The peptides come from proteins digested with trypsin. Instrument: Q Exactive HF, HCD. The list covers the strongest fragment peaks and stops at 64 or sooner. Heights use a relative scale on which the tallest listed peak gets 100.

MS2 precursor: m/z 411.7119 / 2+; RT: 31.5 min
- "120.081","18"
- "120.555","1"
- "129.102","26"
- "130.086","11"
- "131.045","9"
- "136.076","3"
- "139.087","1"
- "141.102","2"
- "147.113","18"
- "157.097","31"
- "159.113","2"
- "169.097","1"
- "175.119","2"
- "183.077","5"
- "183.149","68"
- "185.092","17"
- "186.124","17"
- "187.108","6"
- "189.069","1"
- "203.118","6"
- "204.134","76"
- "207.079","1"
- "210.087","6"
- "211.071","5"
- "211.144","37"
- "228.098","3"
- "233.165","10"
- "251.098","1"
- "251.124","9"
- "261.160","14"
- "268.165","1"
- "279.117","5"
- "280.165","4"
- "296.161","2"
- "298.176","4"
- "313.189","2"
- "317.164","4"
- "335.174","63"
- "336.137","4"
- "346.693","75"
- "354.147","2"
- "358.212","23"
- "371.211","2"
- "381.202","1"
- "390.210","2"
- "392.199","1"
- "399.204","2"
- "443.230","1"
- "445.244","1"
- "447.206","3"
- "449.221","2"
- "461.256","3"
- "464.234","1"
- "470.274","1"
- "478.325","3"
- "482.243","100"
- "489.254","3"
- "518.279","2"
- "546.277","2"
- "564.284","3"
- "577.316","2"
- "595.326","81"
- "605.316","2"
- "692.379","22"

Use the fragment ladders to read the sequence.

The precursor has m/z 411.7119 and charge 2+, which gives a neutral mass of 821.409 Da.

y series, read from the C-terminus, beginning at water plus a proton (19.018):
y1 147.113: +128.095 = K
y2 204.134: +57.021 = G
y3 335.174: +131.040 = M
y4 482.243: +147.069 = F
y5 595.326: +113.083 = L/I
y6 692.379: +97.053 = P
Last y ion to whole peptide (MH+): 130.04 = S with the terminal +43.01

b-ion ladder, read starting at the N-terminus, from a single proton (1.007):
b1 131.045: +130.038 = S with the terminal +43.01
b2 228.098: +97.053 = P

Peptide: (carb)-SPLFMGK | calculated mass: 821.411 Da. The ladders do not distinguish L from I.

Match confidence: 0.90
Fragment annotation: 482.24 y4, 595.33 y5, 204.13 y2, 346.69 y6 2+, 183.15 PL-CO internal, 335.17 y3, 211.14 PL internal, 129.10 y1-H2O, 358.21 PLF internal, 692.38 y6, 120.08 imm(F), 147.11 y1, 186.12 y2-H2O, 261.16 LF internal, 130.09 y1-NH3, 233.17 LF-CO internal, 131.05 b1, 210.09 b2-H2O, 187.11 y2-NH3, 279.12 FM internal, 336.14 FMG internal, 317.16 y3-H2O, 489.25 PLFM internal, 228.10 b2, 449.22 LFMG internal, 546.28 PLFMG internal, 313.19 a3, 464.23 y4-H2O, 189.07 MG internal, 392.20 LFM internal